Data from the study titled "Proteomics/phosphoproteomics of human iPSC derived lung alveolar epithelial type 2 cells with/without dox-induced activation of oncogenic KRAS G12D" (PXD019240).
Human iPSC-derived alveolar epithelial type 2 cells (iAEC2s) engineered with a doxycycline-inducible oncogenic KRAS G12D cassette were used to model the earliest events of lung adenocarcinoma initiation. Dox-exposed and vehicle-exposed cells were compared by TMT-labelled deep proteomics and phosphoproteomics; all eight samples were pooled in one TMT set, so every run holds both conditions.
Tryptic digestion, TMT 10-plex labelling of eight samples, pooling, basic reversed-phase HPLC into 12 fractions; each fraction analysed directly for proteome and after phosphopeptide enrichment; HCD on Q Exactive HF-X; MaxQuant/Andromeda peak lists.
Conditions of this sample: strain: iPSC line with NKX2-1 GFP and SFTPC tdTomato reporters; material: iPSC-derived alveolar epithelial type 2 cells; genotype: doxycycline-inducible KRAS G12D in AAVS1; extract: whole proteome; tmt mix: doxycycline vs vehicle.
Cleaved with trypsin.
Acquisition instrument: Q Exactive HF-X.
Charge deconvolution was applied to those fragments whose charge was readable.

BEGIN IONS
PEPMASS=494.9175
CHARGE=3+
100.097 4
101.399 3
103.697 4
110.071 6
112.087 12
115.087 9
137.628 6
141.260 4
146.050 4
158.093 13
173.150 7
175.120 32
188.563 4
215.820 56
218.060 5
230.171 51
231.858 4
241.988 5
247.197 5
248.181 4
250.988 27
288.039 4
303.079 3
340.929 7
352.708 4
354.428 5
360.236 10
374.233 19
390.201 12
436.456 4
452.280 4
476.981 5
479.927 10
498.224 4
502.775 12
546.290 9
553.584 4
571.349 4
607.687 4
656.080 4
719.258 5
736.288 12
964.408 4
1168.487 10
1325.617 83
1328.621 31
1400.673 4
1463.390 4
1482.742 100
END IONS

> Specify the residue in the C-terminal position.
Arginine, R.

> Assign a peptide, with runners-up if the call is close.
  [TMT6plex]-C[Carbamidomethyl]K[TMT6plex]PC[Carbamidomethyl]SC[Carbamidomethyl]GR - very strong, 98%

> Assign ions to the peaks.
112.087 (imm. R-NH3); 158.093 (y1-NH3); 175.120 (y1); 230.171 (whole tag); 374.233 (b2(2+)); 390.201 (b1); 502.775 (b4(2+)); 546.290 (b5(2+)); 719.258 (y6-NH3); 736.288 (y6); 1482.742 (precursor)

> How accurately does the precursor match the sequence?
Since the calculated m/z is 494.9175, the error works out to 0.0 ppm.

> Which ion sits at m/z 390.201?
The identity of the m/z 390.201 peak is b1: the first residue (C), charge 1+.

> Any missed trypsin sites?
Missed sites: 0.

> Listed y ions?
y1 and y6.